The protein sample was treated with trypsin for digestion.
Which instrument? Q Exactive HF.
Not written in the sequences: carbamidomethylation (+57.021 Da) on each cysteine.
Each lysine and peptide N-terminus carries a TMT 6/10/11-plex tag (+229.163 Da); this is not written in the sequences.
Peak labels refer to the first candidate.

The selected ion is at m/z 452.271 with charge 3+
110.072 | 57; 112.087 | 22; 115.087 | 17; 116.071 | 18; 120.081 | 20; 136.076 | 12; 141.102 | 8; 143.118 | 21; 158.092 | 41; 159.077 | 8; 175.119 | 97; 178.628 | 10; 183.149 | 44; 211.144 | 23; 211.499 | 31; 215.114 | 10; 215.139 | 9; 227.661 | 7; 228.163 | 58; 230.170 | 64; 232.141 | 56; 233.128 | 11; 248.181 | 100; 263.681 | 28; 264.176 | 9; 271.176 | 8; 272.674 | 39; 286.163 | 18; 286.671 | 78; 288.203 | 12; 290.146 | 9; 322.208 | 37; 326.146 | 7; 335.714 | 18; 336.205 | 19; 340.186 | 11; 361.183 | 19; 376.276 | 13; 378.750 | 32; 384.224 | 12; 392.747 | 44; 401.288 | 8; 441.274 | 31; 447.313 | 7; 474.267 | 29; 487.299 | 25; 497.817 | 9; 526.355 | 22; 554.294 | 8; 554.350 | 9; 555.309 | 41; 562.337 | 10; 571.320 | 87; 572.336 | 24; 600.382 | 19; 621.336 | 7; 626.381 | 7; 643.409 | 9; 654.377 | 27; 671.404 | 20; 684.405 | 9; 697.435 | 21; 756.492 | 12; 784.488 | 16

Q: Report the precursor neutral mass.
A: 1353.791 Da. Working: subtract the proton mass 1.00728 from the m/z, then multiply by 3.

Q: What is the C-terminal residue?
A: Arginine (R)

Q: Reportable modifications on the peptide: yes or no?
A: The answer is no.

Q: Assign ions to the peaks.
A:
175.12	y(1)
232.14	y(2)
361.18	y(3)
474.27	y(4)
571.32	y(5)
286.16	y(5)^2+
684.41	y(6)
572.34	b(3)
286.67	b(3)^2+
671.40	b(4)
336.21	b(4)^2+
784.49	b(5)
392.75	b(5)^2+
441.27	b(6)^2+
497.82	b(7)^2+
562.34	b(8)^2+
158.09	y(1)-NH3
215.11	y(2)-NH3
554.29	y(5)-NH3
555.31	b(3)-NH3
654.38	b(4)-NH3
643.41	a(4)
756.49	a(5)
183.15	internal-LP-CO
211.14	internal-LP
340.19	internal-PLE
112.09	R-NH3 immonium
230.17	cleaved tag

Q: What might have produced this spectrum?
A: RGEVLPLEGR
ID confidence: confident

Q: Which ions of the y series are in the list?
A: y1, y2, y3, y4, y5 and y6.

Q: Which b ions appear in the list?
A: b3, b4, b5, b6, b7 and b8.